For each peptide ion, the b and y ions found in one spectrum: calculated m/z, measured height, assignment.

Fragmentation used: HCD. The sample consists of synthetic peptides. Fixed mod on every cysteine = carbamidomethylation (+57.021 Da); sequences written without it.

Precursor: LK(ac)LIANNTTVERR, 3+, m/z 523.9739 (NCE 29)
peak 643.862 I=1000 = y11(2+)
peak 587.320 I=300 = y10(2+)
peak 728.915 I=200 = y12(2+)
peak 284.197 I=150 = b2
peak 530.778 I=120 = y9(2+)
peak 397.281 I=40 = b3
peak 495.260 I=20 = y8(2+)
peak 175.119 I=10 = y1
peak 331.220 I=10 = y2

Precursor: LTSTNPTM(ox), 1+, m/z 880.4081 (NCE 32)
peak 364.154 I=1000 = y3
peak 267.101 I=200 = y2
peak 166.053 I=160 = y1
peak 478.197 I=130 = y4
peak 215.139 I=50 = b2
peak 517.262 I=40 = b5

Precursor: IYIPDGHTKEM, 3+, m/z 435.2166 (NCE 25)
peak 457.705 I=1000 = y8(2+)
peak 514.247 I=440 = y9(2+)
peak 914.404 I=330 = y8
peak 277.155 I=300 = b2
peak 595.779 I=80 = y10(2+)
peak 817.351 I=50 = y7
peak 351.666 I=40 = y6(2+)
peak 702.324 I=40 = y6
peak 150.058 I=30 = y1
peak 508.244 I=30 = y4
peak 390.239 I=20 = b3
peak 409.179 I=20 = y7(2+)

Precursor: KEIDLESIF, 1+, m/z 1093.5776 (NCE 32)
peak 486.256 I=1000 = b4
peak 815.415 I=940 = b7
peak 371.229 I=890 = b3
peak 728.383 I=790 = b6
peak 599.340 I=690 = b5
peak 928.499 I=560 = b8
peak 258.145 I=390 = b2

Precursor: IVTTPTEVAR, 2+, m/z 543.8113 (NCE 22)
peak 874.463 I=1000 = y8
peak 213.160 I=740 = b2
peak 672.367 I=540 = y6
peak 336.687 I=190 = y6(2+)
peak 773.415 I=160 = y7
peak 314.207 I=120 = b3
peak 437.735 I=100 = y8(2+)
peak 415.255 I=70 = b4
peak 973.531 I=40 = y9
peak 387.211 I=30 = y7(2+)
peak 487.269 I=30 = y9(2+)
peak 246.156 I=10 = y2
peak 575.315 I=10 = y5

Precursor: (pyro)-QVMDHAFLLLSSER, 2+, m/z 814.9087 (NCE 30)
peak 964.546 I=1000 = y8
peak 594.234 I=930 = b5
peak 1035.583 I=890 = y9
peak 665.271 I=770 = b6
peak 817.478 I=650 = y7
peak 704.394 I=600 = y6
peak 591.310 I=530 = y5
peak 478.226 I=490 = y4
peak 812.340 I=470 = b7
peak 586.825 I=430 = y10(2+)
peak 925.424 I=340 = b8
peak 175.119 I=270 = y1
peak 1038.508 I=210 = b9
peak 644.338 I=140 = y11(2+)
peak 391.194 I=130 = y3
peak 709.858 I=130 = y12(2+)
peak 1172.642 I=110 = y10
peak 1151.592 I=90 = b10
peak 304.162 I=50 = y2
peak 342.148 I=40 = b3
peak 1287.669 I=40 = y11
peak 457.175 I=20 = b4

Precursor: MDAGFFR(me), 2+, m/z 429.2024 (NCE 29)
peak 611.330 I=1000 = y5
peak 726.357 I=970 = y6
peak 540.293 I=490 = y4
peak 247.075 I=460 = b2
peak 189.135 I=180 = y1
peak 483.271 I=130 = y3
peak 336.203 I=100 = y2
peak 318.112 I=60 = b3

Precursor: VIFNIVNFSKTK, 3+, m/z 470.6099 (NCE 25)
peak 599.335 I=1000 = y10(2+)
peak 724.399 I=200 = y6
peak 655.877 I=180 = y11(2+)
peak 213.160 I=170 = b2
peak 823.467 I=170 = y7
peak 525.801 I=130 = y9(2+)
peak 936.551 I=70 = y8
peak 468.779 I=60 = y8(2+)
peak 610.356 I=60 = y5
peak 474.271 I=50 = b4
peak 587.355 I=50 = b5
peak 463.287 I=40 = y4
peak 147.113 I=30 = y1
peak 412.237 I=30 = y7(2+)
peak 248.160 I=20 = y2
peak 1050.594 I=20 = y9
peak 362.703 I=10 = y6(2+)
peak 376.255 I=10 = y3

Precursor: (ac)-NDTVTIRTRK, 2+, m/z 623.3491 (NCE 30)
peak 487.809 I=1000 = y8(2+)
peak 550.296 I=360 = b9(2+)
peak 373.135 I=170 = b3
peak 272.088 I=160 = b2
peak 404.262 I=60 = y3
peak 545.322 I=60 = y9(2+)
peak 147.113 I=40 = y1
peak 437.285 I=40 = y7(2+)
peak 774.494 I=40 = y6
peak 472.204 I=30 = b4
peak 573.251 I=30 = b5
peak 842.437 I=30 = b7
peak 303.214 I=20 = y2
peak 337.227 I=20 = y5(2+)
peak 387.751 I=20 = y6(2+)
peak 943.484 I=20 = b8
peak 673.447 I=10 = y5
peak 873.563 I=10 = y7

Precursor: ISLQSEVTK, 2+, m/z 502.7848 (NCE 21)
peak 891.478 I=1000 = y8
peak 804.446 I=976 = y7
peak 201.123 I=643 = b2
peak 402.727 I=595 = y7(2+)
peak 691.362 I=571 = y6
peak 563.304 I=428 = y5
peak 442.266 I=119 = b4
peak 248.160 I=95 = y2
peak 446.243 I=95 = y8(2+)
peak 147.113 I=71 = y1
peak 476.271 I=71 = y4
peak 314.207 I=48 = b3
peak 347.229 I=48 = y3

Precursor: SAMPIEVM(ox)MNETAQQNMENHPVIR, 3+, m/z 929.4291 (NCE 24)
peak 1249.085 I=1000 = y21(2+)
peak 1029.961 I=600 = y17(2+)
peak 1144.017 I=520 = y19(2+)
peak 1079.495 I=440 = y18(2+)
peak 484.324 I=280 = y4
peak 1200.559 I=200 = y20(2+)
peak 890.923 I=160 = y15(2+)
peak 956.444 I=160 = y16(2+)
peak 159.076 I=120 = b2
peak 175.119 I=120 = y1
peak 290.117 I=120 = b3
peak 769.381 I=120 = y13(2+)
peak 629.296 I=80 = b6
peak 833.902 I=80 = y14(2+)
peak 864.469 I=80 = y7
peak 1109.552 I=80 = y9
peak 1237.611 I=80 = y10
peak 1314.605 I=80 = y22(2+)
peak 387.170 I=40 = b4
peak 500.254 I=40 = b5
peak 555.280 I=40 = y9(2+)
peak 728.365 I=40 = b7

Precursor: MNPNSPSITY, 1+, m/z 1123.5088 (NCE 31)
peak 580.298 I=1000 = y5
peak 878.425 I=550 = y8
peak 246.091 I=400 = b2
peak 283.129 I=250 = y2
peak 544.218 I=250 = b5
peak 667.330 I=240 = y6
peak 841.387 I=100 = b8
peak 343.143 I=80 = b3
peak 457.186 I=70 = b4
peak 396.213 I=60 = y3
peak 182.081 I=30 = y1